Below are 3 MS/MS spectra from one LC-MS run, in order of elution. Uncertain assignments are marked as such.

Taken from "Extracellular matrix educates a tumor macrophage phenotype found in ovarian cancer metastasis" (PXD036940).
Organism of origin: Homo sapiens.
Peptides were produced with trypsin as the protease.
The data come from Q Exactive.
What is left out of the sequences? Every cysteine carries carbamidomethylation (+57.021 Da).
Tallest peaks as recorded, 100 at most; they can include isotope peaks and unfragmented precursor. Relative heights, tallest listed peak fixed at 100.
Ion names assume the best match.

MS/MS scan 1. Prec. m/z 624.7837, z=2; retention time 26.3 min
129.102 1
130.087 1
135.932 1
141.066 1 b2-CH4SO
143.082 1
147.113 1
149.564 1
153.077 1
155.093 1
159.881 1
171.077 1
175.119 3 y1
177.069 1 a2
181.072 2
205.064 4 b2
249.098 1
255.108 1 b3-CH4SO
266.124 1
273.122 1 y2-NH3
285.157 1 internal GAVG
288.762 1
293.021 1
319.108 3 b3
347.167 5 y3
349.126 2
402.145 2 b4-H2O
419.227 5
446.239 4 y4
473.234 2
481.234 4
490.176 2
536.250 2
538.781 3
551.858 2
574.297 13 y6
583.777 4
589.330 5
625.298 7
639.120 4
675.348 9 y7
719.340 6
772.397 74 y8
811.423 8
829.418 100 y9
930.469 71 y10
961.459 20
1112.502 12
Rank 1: M(+15.99)GNTGPTGAVGDR
Estimated confidence: firm, 99%
Molecular formula: C48H81N17O20S
Calculated mass: 1247.5564 Da
Source protein: Collagen alpha-2(IV) chain (COL4A2, P08572)

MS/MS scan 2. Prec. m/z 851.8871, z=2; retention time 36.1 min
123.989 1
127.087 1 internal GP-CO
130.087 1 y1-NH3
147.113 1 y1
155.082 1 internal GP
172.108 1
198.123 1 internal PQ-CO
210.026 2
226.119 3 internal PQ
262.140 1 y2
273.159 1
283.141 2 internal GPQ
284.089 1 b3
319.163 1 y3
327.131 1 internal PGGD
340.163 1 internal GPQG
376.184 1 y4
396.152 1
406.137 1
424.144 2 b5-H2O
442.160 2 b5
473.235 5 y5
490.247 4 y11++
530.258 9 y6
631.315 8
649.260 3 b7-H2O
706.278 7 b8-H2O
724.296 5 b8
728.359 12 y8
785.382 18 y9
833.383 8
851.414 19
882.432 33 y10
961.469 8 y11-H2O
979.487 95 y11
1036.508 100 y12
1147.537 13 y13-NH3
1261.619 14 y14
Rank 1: N(-17.03)GETGPQGPPGPTGPGGDK
Estimated confidence: fair, 70%

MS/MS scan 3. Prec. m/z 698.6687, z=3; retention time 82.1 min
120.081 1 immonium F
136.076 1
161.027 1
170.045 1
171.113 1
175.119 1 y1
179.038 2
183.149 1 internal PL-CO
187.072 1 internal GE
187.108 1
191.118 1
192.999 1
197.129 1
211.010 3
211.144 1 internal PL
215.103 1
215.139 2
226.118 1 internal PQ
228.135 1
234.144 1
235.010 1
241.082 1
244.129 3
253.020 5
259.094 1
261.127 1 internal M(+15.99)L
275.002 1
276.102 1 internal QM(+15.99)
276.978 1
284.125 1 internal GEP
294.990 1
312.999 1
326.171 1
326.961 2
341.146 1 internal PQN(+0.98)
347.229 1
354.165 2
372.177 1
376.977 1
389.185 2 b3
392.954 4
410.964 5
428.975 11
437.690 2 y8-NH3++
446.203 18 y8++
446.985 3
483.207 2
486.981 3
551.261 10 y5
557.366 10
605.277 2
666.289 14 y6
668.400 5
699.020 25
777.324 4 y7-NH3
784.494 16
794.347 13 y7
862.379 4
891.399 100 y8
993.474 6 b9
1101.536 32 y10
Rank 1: IQM(+15.99)LSFAGEPLPQN(+0.98)SSMAR
Estimated confidence: good, 85%
Molecular formula: C89H144N24O30S2
Calculated mass: 2092.9922 Da
Source protein: Amine oxidase [copper-containing] 3 (AOC3, Q16853)